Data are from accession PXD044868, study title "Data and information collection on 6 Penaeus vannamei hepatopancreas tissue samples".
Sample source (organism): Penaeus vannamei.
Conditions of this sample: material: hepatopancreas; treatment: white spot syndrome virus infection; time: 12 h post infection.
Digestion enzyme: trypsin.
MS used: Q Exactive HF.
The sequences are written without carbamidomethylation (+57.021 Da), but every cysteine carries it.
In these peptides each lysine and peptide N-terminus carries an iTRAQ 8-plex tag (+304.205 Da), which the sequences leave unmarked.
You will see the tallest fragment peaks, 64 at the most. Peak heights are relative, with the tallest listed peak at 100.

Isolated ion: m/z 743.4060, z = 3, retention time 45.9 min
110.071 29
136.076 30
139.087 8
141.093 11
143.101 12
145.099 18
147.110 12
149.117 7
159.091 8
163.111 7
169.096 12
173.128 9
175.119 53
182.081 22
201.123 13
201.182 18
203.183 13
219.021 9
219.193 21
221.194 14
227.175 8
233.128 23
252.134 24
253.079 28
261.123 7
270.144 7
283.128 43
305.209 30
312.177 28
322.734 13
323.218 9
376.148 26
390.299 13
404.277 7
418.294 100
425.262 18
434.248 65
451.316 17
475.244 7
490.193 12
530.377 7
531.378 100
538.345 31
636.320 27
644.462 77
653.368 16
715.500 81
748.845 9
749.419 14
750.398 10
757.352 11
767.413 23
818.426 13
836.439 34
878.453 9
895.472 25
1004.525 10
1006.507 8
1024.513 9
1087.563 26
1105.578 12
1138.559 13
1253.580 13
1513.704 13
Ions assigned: 175.12: y1, 312.18: y2, 425.26: y3, 538.35: y4, 653.37: y5, 767.41: y6, 895.47: y7, 1024.51: y8, 1138.56: y9, 1253.58: y10, 1513.70: y12, 757.35: y12++, 418.29: b1, 531.38: b2, 644.46: b3, 715.50: b4, 878.45: y7-NH3, 1006.51: y8-H2O, 748.85: y12-NH3++, 390.30: a1, 169.10: internal AP, 227.18: internal IL, 233.13: internal PY-CO, 261.12: internal PY, 376.15: internal PYD, 490.19: internal PYDN, 110.07: imm H, 136.08: imm Y
Peptide call: IILAPYDNEQNDLLHR, probability 99%
Mods: only the fixed ones
Formula: C92[13C]7H158N27[15N]O30
Theoretical neutral mass: 2227.1904 Da
Precursor error: +2.6 ppm
Bond coverage: 14 of 15
Source protein: 26S proteasome non-ATPase regulatory subunit 12 (C7M84_022494, A0A3R7PVZ7)
Protein positions: 339-354
Protein's organism: Penaeus vannamei
Specificity: one end was not made by the enzyme